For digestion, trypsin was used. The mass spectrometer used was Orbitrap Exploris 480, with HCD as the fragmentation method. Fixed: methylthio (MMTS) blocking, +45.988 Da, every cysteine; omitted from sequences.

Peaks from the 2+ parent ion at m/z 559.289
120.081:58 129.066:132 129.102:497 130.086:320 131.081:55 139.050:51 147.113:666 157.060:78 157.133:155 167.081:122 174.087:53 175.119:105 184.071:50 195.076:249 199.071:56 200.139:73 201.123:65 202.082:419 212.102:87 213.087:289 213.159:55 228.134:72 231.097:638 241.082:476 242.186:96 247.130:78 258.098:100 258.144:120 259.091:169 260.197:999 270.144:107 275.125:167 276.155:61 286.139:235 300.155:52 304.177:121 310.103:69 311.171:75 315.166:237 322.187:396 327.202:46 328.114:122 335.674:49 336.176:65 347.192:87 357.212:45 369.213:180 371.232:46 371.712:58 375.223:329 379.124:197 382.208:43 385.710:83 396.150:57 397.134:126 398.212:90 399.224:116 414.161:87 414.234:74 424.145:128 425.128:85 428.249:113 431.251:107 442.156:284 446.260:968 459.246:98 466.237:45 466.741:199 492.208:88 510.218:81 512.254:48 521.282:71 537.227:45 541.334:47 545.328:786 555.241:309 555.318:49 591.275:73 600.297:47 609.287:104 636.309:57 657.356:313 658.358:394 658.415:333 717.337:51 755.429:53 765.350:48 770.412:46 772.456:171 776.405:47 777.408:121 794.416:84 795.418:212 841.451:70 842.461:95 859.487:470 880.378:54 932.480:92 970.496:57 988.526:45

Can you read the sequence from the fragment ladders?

Precursor m/z 559.289, charge 2+, neutral mass 1116.563 Da.

y-ion series, C-terminus onward, starting at 19.018 (water plus a proton):
y1 147.113: +128.095 = K
y2 260.197: +113.084 = L/I
y3 375.223: +115.026 = D
y4 446.260: +71.037 = A
y5 545.328: +99.068 = V
y6 658.415: +113.087 = L/I
y7 772.456: +114.041 = N
y8 859.487: +87.031 = S
y9 988.526: +129.039 = E
MH+ - last y ion: 129.04 = E

Result: EESNLVADLK, 1116.566 Da (calculated). The ladders do not distinguish L from I.

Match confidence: 0.99
Assigned peaks: 129.102 -> y1-H2O | 130.086 -> y1-NH3 | 147.113 -> y1 | 174.087 -> int(SN-CO) | 184.071 -> int(SN-H2O) | 200.139 -> int(NL-CO) | 202.082 -> int(SN) | 213.159 -> int(LV) | 228.134 -> int(NL) | 231.097 -> a2 | 241.082 -> b2-H2O | 242.186 -> y2-H2O | 259.091 -> b2 | 260.197 -> y2 | 286.139 -> int(VAD) | 300.155 -> int(ADL) | 315.166 -> int(SNL) | 327.202 -> int(NLV) | 328.114 -> b3-H2O | 357.212 -> y3-H2O | 375.223 -> y3 | 399.224 -> int(LVAD) | 414.234 -> int(SNLV) | 428.249 -> y4-H2O | 442.156 -> b4-H2O | 446.260 -> y4 | 545.328 -> y5 | 555.241 -> b5-H2O | 658.415 -> y6 | 755.429 -> y7-NH3 | 772.456 -> y7 | 842.461 -> y8-NH3 | 859.487 -> y8 | 988.526 -> y9